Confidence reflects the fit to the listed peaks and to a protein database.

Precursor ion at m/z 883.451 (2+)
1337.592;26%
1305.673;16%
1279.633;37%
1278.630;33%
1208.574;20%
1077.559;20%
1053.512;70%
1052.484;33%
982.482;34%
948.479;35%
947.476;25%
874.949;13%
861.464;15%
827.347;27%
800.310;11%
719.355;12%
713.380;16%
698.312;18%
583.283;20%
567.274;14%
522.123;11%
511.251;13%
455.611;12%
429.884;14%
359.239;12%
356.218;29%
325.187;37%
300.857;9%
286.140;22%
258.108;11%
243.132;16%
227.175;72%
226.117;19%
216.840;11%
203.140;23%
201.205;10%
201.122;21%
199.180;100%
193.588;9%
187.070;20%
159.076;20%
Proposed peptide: LLEMNLMHAPQVADAI 0.90
PTMs: none; Molecular formula: C77H128N20O23S2; Calculated mass: 1764.8903 Da; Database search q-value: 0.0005; Organism: Homo sapiens; Residues the ladder does not order: N5-H8, P10-Q11, V12-D14, A15-I16
Annotated peaks:
203.140  y2
713.380  y7
1279.633  y12
227.175  b2
356.218  b3
982.482  b8
1053.512  b9
1278.630  b11
583.283  b5-H2O
567.274  b10-NH3++
199.180  a2
159.076  AD-CO internal
187.070  AD internal
226.117  PQ internal
243.132  LE internal
258.108  ADA internal
286.140  VAD internal
325.187  PQV internal
511.251  PQVAD internal

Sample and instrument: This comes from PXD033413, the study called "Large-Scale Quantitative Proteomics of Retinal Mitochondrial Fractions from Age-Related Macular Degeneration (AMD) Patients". The sample was taken from Homo sapiens. Sample details: material: retinal pigment epithelium, organelle-enriched fraction; clinical group: early AMD (Minnesota Grading System stage 2). Cleaved with trypsin. Acquisition was done on Orbitrap Fusion Lumos.